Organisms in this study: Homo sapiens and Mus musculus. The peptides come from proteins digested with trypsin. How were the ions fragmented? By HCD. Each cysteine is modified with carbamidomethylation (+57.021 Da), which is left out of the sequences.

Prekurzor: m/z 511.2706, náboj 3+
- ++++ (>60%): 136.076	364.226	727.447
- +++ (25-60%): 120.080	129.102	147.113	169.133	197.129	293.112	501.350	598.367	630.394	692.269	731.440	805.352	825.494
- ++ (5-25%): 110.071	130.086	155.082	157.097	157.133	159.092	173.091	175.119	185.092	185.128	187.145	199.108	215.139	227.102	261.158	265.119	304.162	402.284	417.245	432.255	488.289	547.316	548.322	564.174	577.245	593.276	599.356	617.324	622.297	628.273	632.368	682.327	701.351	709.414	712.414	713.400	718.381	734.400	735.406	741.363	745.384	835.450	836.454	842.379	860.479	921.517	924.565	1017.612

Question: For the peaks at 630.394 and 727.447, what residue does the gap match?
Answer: A residue mass of 97.053, that of proline (P), matches the observed gap of 97.053.

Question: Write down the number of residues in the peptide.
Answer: Residue count: 12.

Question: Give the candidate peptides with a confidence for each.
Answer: KM(+15.99)WDDLPEVVRK
Confidence: firm, 99%

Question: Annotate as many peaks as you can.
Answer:
147.113	y1
402.284	y3
501.350	y4
630.394	y5
727.447	y6
364.226	y6^2
577.245	b4
692.269	b5
805.352	b6
129.102	y1-H2O
130.086	y1-NH3
628.273	b5-CH4SO
564.174	internal-M(+15.99)WDD
159.092	Imm-W

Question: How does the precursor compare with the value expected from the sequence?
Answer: The m/z calculates to 511.2694, so the error is +2.3 ppm.